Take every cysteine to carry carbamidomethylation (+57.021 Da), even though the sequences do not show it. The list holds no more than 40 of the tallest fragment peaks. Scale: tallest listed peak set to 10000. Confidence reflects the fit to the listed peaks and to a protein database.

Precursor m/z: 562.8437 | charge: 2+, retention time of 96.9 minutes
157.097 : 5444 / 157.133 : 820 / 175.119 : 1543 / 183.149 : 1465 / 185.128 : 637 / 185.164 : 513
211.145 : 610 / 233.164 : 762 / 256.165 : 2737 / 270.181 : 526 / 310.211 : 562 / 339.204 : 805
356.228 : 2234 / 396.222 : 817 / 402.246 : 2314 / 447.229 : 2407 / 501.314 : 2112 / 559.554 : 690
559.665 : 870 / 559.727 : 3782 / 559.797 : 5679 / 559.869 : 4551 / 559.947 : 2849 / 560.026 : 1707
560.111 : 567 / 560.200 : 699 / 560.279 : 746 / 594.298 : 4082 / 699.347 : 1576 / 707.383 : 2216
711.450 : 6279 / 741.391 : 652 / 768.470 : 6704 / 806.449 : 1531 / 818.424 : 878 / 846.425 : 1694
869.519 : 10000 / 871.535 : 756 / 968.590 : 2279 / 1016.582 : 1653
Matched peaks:
157.10 b1
175.12 y1
183.15 PL-CO internal
211.15 PL internal
256.17 b2
310.21 PLV internal
339.20 b3-H2O
356.23 y6++
396.22 b4-H2O
402.25 y3
501.31 y4
711.45 y6
768.47 y7
869.52 y8
968.59 y9
Ranked matches:
1. (carb)-LVTGPLVLNR (99%)
Modified residues: carbamylation on the N-terminus; Chemical formula: C50H89N15O14; Explained intensity: 52%; Backbone bonds with an ion: 7 of 9; Protein: Large ribosomal subunit protein eL6 (RPL6, Q02878); Protein positions: 174-183; Order not shown by the fragments: P5-L6, L8-N9

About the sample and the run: Biological source: Homo sapiens. The experiment used HCD for fragmentation.